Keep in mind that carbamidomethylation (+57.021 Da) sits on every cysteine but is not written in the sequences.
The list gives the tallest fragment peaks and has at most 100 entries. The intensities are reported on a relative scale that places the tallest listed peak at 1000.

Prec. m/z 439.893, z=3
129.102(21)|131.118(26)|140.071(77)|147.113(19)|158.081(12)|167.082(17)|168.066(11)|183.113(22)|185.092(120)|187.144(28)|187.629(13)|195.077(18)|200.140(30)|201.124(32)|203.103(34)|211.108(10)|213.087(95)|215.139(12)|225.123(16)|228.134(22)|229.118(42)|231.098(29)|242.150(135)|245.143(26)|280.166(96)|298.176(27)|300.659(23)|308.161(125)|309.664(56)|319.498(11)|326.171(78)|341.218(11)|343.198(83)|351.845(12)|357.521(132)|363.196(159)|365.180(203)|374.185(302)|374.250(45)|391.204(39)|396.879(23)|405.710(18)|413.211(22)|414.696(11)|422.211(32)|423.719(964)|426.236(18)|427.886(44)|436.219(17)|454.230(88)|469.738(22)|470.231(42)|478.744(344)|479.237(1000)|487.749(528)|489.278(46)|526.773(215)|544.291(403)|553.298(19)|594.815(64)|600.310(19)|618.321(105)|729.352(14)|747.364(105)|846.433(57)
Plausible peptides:
1) ETLQVEEDRAK (99%)
Modifications: none
Cleavages seen: 9 of 10
Measured neutral mass: 1316.657 Da
Fragment annotation: y1-H2O = 129.102, y1 = 147.113, int TL-CO = 187.144, y3²⁺ = 187.629, y2-H2O = 200.140, y2-NH3 = 201.124, a2 = 203.103, int VE-H2O = 211.108, b2-H2O = 213.087, int TL = 215.139, int QV = 228.134, int VE = 229.118, b2 = 231.098, int LQ = 242.150, y4²⁺ = 245.143, y5-H2O²⁺ = 300.659, y5²⁺ = 309.664, b3-H2O = 326.171, int LQV = 341.218, int TLQ = 343.198, y9³⁺ = 363.196, y6-H2O²⁺ = 365.180, y6²⁺ = 374.185, y3 = 374.250, y10³⁺ = 396.879, y7²⁺ = 423.719, b4-H2O = 454.230, y8-H2O²⁺ = 478.744, y8-NH3²⁺ = 479.237, y8²⁺ = 487.749, y4 = 489.278, y9²⁺ = 544.291, b5-H2O = 553.298, y10²⁺ = 594.815, y5-H2O = 600.310, y5 = 618.321, y6-H2O = 729.352, y6 = 747.364, y7 = 846.433

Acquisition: Sample conditions: run type: standard. Precursor fragmentation: HCD. The sample consists of synthetic peptides.